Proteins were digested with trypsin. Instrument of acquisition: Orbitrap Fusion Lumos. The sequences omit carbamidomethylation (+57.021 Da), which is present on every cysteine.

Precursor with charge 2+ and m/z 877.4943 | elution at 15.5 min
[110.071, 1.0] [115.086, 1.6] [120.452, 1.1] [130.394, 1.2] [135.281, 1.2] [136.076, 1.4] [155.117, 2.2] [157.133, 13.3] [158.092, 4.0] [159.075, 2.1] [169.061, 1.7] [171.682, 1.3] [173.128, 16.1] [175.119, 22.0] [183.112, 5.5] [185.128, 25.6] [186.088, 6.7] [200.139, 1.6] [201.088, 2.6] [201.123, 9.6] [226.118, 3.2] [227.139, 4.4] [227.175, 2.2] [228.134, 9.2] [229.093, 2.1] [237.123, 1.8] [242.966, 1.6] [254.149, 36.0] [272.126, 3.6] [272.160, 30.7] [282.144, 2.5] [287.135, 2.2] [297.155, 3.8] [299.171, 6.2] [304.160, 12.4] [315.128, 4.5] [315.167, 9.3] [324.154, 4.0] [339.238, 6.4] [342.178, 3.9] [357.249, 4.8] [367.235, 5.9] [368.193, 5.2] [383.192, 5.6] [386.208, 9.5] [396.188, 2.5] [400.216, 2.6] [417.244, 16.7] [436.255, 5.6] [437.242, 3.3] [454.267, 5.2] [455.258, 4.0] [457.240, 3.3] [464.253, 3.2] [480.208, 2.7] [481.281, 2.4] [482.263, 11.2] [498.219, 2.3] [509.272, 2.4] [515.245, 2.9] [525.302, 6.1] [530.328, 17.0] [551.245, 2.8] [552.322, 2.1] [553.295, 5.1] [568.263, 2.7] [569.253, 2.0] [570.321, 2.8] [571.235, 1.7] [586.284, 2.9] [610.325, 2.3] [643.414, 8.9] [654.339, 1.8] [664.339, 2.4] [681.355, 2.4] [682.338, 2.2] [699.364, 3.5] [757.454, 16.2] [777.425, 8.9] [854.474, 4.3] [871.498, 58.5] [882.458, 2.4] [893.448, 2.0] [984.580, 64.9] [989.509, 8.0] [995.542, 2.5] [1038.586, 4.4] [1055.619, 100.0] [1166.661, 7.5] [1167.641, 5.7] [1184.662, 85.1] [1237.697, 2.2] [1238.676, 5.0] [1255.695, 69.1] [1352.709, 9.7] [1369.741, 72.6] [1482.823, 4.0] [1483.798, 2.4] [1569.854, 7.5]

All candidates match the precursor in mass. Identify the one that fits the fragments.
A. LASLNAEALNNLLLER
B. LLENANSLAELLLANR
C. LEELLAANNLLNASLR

A, sequence LASLNAEALNNLLLER. Count the b and y ions that match: 18 for A, 2 for B and 2 for C.

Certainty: 0.99
Peak labels: 175.12 [y1], 304.16 [y2], 417.24 [y3], 530.33 [y4], 643.41 [y5], 757.45 [y6], 871.50 [y7], 984.58 [y8], 1055.62 [y9], 1184.66 [y10], 1255.70 [y11], 1369.74 [y12], 1482.82 [y13], 1569.85 [y14], 185.13 [b2], 272.16 [b3], 570.32 [b6], 699.36 [b7], 158.09 [y1-NH3], 287.14 [y2-NH3], 400.22 [y3-NH3], 854.47 [y7-NH3], 1038.59 [y9-NH3], 1167.64 [y10-NH3], 1237.70 [y11-H2O], 1238.68 [y11-NH3], 1352.71 [y12-NH3], 254.15 [b3-H2O], 367.24 [b4-H2O], 482.26 [b5-NH3], 553.30 [b6-NH3], 681.36 [b7-H2O], 682.34 [b7-NH3], 157.13 [a2], 159.08 [int AS], 173.13 [int SL-CO], 183.11 [int SL-H2O], 186.09 [int NA], 200.14 [int LN-CO], 201.09 [int AE], 201.12 [int SL], 227.18 [int LL], 228.13 [int LN], 229.09 [int NN], 297.16 [int SLN-H2O], 299.17 [int LNA], 315.13 [int NAE], 315.17 [int SLN], 342.18 [int LNN], 455.26 [int LNNL]